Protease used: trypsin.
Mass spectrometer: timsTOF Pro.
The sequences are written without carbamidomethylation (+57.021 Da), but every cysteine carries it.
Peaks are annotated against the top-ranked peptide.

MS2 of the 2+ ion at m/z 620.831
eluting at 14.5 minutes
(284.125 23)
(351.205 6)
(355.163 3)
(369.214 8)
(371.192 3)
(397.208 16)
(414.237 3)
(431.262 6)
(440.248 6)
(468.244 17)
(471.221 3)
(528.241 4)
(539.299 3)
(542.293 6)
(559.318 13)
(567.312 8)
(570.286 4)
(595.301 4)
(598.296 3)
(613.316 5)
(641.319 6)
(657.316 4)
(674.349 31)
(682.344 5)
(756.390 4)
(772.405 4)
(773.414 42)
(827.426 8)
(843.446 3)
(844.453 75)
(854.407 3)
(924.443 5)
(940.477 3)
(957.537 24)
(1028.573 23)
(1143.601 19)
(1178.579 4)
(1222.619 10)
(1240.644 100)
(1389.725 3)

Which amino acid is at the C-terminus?
K (lysine).

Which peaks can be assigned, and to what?
431.262 is y4, 559.318 is y5, 674.349 is y6, 773.414 is y7, 844.453 is y8, 957.537 is y9, 1028.573 is y10, 1143.601 is y11, 284.125 is b3, 397.208 is b4, 468.244 is b5, 567.312 is b6, 682.344 is b7, 924.443 is b9, 414.237 is y4-NH3, 542.293 is y5-NH3, 657.316 is y6-NH3, 756.390 is y7-NH3, 827.426 is y8-NH3, 369.214 is a4, 440.248 is a5, 371.192 is internal-DALA, 471.221 is internal-DQNL

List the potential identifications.
PDALAVDQNLGK 0.99

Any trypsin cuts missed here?
It has none.

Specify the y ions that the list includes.
y4, y5, y6, y7, y8, y9, y10 and y11.

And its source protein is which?
Microtubule-associated protein 1B (Map1b, P14873), residues 2218 to 2229.